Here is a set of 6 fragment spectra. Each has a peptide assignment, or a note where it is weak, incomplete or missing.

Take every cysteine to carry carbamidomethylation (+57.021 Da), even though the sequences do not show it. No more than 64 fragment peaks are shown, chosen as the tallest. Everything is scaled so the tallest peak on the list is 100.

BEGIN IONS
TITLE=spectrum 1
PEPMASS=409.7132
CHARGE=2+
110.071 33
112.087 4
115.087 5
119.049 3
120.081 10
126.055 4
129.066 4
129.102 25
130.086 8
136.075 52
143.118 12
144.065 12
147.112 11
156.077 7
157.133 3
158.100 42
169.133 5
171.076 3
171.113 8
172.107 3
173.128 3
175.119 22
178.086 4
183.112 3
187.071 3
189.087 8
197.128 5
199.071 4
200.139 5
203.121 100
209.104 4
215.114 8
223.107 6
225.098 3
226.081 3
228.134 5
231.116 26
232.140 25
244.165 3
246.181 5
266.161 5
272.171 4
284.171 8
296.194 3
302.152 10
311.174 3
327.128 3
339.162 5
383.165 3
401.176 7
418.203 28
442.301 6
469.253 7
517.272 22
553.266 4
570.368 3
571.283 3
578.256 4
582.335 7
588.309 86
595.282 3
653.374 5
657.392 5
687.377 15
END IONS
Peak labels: y1 +R at 175.12, y2 +G at 232.14, y4 +GE at 418.20, y5 +V at 517.27, y6 +A at 588.31, y7 +V at 687.38, b2 +MV at 231.12, b3 +A at 302.15, y2-17 at 215.11, y4-17 at 401.18, y6-17 at 571.28, a2 at 203.12, int VA-28 at 143.12, int VA at 171.11, int GE at 187.07, int AVG at 228.13, immonium R-17 at 112.09
Best match: MVAVGEGR (prob. 95%)

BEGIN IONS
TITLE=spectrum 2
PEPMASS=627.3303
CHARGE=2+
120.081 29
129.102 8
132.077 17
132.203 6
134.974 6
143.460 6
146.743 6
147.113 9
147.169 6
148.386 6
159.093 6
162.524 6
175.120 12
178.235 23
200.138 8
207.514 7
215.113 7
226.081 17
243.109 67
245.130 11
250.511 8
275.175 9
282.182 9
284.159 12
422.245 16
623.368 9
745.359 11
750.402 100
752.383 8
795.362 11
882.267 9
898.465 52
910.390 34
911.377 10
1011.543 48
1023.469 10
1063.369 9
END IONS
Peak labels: y1 +K at 147.11, y2 +Q at 275.18, y3 +F at 422.25, y7 at 898.47, y8 +I at 1011.54, b2 +NQ at 243.11, y1-18 at 129.10, b2-17 at 226.08, a2 at 215.11, immonium F at 120.08
Best match: NQIFESIFQK (prob. 85%)

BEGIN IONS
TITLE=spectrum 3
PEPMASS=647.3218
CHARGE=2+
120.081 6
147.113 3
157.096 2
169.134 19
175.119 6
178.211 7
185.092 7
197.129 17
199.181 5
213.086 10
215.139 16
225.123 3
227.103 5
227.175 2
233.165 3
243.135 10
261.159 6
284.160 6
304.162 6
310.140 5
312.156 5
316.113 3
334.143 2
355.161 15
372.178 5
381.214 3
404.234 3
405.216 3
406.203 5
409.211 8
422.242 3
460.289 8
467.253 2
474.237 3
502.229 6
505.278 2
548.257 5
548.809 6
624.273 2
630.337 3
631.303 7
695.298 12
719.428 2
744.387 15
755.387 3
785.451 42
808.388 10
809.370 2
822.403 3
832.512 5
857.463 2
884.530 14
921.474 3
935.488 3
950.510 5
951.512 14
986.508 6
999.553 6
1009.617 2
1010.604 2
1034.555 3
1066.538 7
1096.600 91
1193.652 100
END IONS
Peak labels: -
Best match: not identified

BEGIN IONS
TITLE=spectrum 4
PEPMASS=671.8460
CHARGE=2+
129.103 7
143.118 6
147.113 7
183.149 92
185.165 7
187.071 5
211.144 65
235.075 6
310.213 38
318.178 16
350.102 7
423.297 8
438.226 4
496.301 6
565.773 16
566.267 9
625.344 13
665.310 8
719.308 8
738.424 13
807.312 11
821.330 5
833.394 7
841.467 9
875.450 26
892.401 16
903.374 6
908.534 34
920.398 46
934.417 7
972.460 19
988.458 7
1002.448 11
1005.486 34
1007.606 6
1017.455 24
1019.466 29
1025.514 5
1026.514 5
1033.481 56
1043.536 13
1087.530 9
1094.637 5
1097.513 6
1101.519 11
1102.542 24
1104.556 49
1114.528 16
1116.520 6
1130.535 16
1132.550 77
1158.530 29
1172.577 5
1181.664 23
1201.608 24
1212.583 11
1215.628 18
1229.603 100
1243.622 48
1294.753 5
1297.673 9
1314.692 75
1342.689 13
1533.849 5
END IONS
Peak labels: -
Best match: not identified

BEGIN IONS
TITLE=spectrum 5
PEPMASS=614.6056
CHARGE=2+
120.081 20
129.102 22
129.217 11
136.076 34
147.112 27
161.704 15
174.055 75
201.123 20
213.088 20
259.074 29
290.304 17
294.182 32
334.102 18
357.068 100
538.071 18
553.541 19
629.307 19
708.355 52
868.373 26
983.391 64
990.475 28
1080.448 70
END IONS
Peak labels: -
Best match: unknown

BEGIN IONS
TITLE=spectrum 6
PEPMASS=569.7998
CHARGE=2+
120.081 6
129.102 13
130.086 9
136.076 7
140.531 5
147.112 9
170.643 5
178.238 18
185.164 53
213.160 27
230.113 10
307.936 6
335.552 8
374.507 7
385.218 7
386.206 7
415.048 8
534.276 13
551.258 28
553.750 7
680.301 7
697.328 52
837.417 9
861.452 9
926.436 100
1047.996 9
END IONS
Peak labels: y1 +K at 147.11, y4 +MQQ at 534.28, y5 +Y at 697.33, y7 +TQ at 926.44, b2 +LV at 213.16, y1-18 at 129.10, y1-17 at 130.09, y3-18 at 385.22, y3-17 at 386.21, y5-17 at 680.30, a2 at 185.16, int TQ at 230.11, immonium Y at 136.08
Best match: LVTQYMQQK (prob. 85%)

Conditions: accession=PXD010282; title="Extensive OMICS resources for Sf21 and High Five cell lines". The study covers Spodoptera frugiperda and Trichoplusia ni. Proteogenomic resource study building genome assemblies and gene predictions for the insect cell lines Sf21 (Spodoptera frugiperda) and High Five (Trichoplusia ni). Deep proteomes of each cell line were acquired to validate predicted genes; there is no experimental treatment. Digestion protease: trypsin. The software merged each recognised isotope cluster into one peak at charge 1.